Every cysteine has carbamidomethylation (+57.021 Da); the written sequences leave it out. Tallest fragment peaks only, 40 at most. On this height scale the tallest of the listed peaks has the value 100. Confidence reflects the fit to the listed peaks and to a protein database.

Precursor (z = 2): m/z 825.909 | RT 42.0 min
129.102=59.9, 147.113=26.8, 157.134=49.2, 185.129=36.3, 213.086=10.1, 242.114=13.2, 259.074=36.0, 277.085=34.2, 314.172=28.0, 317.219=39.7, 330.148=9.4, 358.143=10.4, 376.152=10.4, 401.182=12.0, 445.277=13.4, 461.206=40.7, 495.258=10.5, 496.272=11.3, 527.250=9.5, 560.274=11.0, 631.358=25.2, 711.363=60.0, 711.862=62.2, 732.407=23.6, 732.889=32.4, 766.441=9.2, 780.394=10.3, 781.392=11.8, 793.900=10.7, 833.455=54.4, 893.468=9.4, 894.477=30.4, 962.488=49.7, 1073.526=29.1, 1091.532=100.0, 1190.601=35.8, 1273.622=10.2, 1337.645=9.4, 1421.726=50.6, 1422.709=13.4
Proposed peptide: ALEM[Oxidation]VEETTWQGLK
Chance of being right: 0.99
Other candidates: none
Monoisotopic mass: 1649.7971 Da | Explained intensity: 66% | Cleavages seen: 11 of 13 | Taxon: Homo sapiens | Measured neutral mass: 1649.803 Da | Order not shown by the fragments: A1-L2, G12-L13
Peak annotations: 1091.532 y9; 129.102 y1-H2O; 833.455 y7; 962.488 y8; 157.134 a2; 461.206 b4; 317.219 y3; 185.129 b2; 259.074 EM[Oxidation]-H2O internal; 1190.601 y10; 277.085 EM[Oxidation] internal; 1073.526 y9-H2O; 314.172 b3; 147.113 y1; 631.358 y5; 732.407 y6; 445.277 y4; 781.392 y13-H2O^2; 560.274 b5; 358.143 EM[Oxidation]V-H2O internal; 376.152 EM[Oxidation]V internal; 1337.645 y11

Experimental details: organism=Homo sapiens. Fragmentation used: HCD.